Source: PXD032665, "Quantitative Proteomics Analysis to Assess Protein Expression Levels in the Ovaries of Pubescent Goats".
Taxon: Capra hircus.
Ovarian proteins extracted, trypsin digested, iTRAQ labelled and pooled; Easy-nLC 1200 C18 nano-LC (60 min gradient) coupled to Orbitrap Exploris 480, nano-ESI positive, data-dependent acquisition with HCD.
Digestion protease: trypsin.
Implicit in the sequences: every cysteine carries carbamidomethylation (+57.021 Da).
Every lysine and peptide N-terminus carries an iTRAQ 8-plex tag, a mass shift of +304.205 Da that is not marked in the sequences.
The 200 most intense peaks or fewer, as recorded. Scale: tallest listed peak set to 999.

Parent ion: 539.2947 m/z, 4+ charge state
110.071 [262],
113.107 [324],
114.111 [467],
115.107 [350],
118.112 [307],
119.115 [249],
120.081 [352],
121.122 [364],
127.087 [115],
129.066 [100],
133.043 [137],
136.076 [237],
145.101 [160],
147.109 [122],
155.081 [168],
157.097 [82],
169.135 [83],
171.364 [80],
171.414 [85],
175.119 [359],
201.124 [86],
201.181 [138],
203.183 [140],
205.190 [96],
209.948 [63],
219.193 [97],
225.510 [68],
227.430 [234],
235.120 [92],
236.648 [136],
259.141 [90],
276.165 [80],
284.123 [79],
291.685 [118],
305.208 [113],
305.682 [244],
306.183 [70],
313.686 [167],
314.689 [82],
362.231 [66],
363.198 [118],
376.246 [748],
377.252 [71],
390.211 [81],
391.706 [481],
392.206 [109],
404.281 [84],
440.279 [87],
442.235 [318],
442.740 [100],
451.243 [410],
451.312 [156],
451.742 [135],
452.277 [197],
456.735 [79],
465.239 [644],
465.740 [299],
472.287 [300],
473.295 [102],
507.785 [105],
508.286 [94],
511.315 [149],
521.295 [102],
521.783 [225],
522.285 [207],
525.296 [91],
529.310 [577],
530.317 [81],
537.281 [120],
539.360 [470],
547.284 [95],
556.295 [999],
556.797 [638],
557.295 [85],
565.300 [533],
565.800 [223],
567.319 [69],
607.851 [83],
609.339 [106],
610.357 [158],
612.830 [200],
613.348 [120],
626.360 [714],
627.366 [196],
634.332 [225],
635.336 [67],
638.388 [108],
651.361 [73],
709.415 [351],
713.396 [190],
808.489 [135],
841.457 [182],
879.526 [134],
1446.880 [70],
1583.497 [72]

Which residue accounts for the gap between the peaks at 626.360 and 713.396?
The separation is 87.036, consistent with serine (S) at residue mass 87.032.

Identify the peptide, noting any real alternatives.
APHN[Deamidated]GFLSLAGASPGPVTR (confident, 98%)

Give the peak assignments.
110.07 → imm H
113.11 → reporter ion
114.11 → reporter ion
115.11 → reporter ion
118.11 → reporter ion
119.12 → reporter ion
121.12 → reporter ion
127.09 → internal PG-CO
129.07 → internal AG
155.08 → internal PG
175.12 → y1
201.12 → internal LS
235.12 → internal PH
236.65 → y4++
259.14 → y2-NH3
276.17 → y2
305.68 → b3++
306.18 → b3++ isotope
313.69 → y6++
363.20 → b4++
376.25 → b1
377.25 → b1 isotope
391.71 → b5++
392.21 → b5++ isotope
456.74 → b6-NH3++
465.24 → b6++
465.74 → b6++ isotope
472.29 → y4
473.30 → y4 isotope
521.78 → b7++
522.29 → b7++ isotope
529.31 → y5
530.32 → y5 isotope
556.30 → b8-H2O++
556.80 → b8-H2O++ isotope
557.30 → b8-H2O++ 2nd isotope
565.30 → b8++
565.80 → b8++ isotope
609.34 → y6-NH3
610.36 → b3
612.83 → b9-H2O++
613.35 → y13++
626.36 → y6
627.37 → y6 isotope
713.40 → y7
841.46 → y9

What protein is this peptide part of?
Chondroitin sulfate proteoglycan 4 (CSPG4, A0A452FNM8), residues 1893 to 1911; number of other genes with the same peptide: 2.

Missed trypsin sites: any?
No missed cleavages.

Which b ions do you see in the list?
b1, b3, b4, b5, b6, b7 and b8.